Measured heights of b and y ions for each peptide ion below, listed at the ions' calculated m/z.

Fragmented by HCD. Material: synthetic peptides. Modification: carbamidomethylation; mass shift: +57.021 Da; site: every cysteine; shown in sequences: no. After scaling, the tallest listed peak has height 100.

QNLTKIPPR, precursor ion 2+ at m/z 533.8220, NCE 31
(175.119 : 34.64) "y1+"
(243.109 : 22.31) "b2+"
(272.172 : 4.86) "y2+"
(356.193 : 13.76) "b3+"
(369.224 : 100.00) "y3+"
(469.793 : 6.32) "y8++"
(482.309 : 33.89) "y4+"
(610.404 : 31.23) "y5+"
(698.420 : 3.74) "b6+"
(711.451 : 41.72) "y6+"
(824.535 : 19.01) "y7+"

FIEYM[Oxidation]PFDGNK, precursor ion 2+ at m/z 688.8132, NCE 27
(147.113 : 2.39) "y1+"
(261.156 : 54.00) "y2+"
(261.160 : 54.00) "b2+"
(318.177 : 13.98) "y3+"
(339.166 : 0.83) "y6++"
(390.202 : 24.32) "b3+"
(412.684 : 4.29) "y7++"
(433.204 : 10.09) "y4+"
(494.216 : 4.17) "y8++"
(553.266 : 7.59) "b4+"
(558.737 : 1.69) "y9++"
(580.273 : 3.29) "y5+"
(615.279 : 4.07) "y10++"
(677.325 : 100.00) "y6+"
(700.301 : 6.30) "b5+"
(824.361 : 24.65) "y7+"
(944.422 : 0.63) "b7+"
(987.424 : 35.33) "y8+"
(1059.449 : 0.48) "b8+"
(1116.467 : 62.30) "y9+"
(1116.471 : 62.30) "b9+"
(1229.551 : 2.96) "y10+"

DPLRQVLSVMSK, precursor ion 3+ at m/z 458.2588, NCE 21
(147.113 : 5.08) "y1+"
(213.087 : 3.48) "b2+"
(234.145 : 4.88) "y2+"
(276.147 : 3.78) "y5++"
(305.669 : 17.10) "b5++"
(332.689 : 12.60) "y6++"
(355.203 : 45.78) "b6++"
(365.185 : 13.50) "y3+"
(411.745 : 34.08) "b7++"
(455.261 : 5.49) "b8++"
(464.254 : 13.64) "y4+"
(524.303 : 15.39) "y9++"
(551.286 : 100.00) "y5+"
(580.845 : 38.70) "y10++"
(610.331 : 26.90) "b5+"
(664.370 : 49.49) "y6+"
(709.399 : 31.27) "b6+"
(763.438 : 6.16) "y7+"